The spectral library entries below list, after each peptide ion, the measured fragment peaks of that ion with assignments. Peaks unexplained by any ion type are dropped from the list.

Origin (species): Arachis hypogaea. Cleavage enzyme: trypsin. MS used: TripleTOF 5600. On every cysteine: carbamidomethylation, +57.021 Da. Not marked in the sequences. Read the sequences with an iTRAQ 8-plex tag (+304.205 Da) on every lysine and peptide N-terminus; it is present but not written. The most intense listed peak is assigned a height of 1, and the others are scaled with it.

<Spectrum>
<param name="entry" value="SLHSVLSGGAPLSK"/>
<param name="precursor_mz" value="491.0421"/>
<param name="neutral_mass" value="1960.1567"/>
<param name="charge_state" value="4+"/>
<peak_mz>110.074 305.208 392.247 451.324 471.299 477.332 487.312 505.329 534.303 538.345 607.342 642.383 711.403 729.406 810.480 828.476 1142.633</peak_mz>
<y>0.867 0.318 0.248 0.537 0.172 0.209 0.346 0.211 0.133 0.921 0.151 0.748 0.540 1.000 0.426 0.317 0.472</y>
<ann>"H immonium" "tag ion" "b(1)" "y(1)" "b(6) 2+" "a(2)" "b(2)-H2O" "b(2)" "b(8)-H2O 2+" "y(2)" "b(10) 2+" "b(3)" "b(4)-H2O" "b(4)" "b(5)-H2O" "b(5)" "b(9)"</ann>
</Spectrum>
Estimated probability: 0.99